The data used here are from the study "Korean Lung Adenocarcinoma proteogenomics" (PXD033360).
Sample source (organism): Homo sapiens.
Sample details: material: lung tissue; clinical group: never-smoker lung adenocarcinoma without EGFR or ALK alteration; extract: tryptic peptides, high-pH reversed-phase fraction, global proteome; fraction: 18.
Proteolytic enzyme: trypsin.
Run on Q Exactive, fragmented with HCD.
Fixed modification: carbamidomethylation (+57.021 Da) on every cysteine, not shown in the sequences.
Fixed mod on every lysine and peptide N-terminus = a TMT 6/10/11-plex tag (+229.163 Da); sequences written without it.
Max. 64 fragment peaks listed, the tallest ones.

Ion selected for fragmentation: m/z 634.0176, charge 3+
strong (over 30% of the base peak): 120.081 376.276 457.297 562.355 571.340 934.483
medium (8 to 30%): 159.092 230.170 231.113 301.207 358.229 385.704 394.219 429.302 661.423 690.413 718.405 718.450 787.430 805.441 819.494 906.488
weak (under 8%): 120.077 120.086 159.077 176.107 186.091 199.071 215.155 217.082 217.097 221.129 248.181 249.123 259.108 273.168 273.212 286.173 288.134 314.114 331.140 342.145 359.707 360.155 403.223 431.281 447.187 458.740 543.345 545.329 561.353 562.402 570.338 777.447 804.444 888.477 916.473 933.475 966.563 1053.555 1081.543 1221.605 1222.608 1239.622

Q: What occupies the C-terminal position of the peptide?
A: Lysine (K)

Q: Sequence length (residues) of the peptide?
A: Length: 13 residues.

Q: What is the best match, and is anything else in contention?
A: AGVNFSEFTGVWK
How sure: 99%

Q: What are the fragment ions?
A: y1 (376.276), y2 (562.355), y3 (661.423), y4 (718.450), y5 (819.494), y6 (966.563), b1 (301.207), b2 (358.229), b3 (457.297), b4 (571.340), b5 (718.405), b6 (805.441), b7 (934.483), b8 (1081.543), b10 (1239.622), y2-NH3 (545.329), y2-NH3++ (273.168), b6-H2O (787.430), b7-H2O (916.473), b10-H2O (1221.605), a1 (273.212), a3 (429.302), a4 (543.345), a5 (690.413), a6 (777.447), a7 (906.488), a8 (1053.555), TG internal (159.077), SE-H2O internal (199.071), SE internal (217.082), FT-CO internal (221.129), FT-H2O internal (231.113), FT internal (249.123), imm(F) (120.081), imm(W) (159.092), intact tag (230.170), b10-H2O isotope (1222.608)

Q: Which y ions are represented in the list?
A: y1, y2, y3, y4, y5 and y6.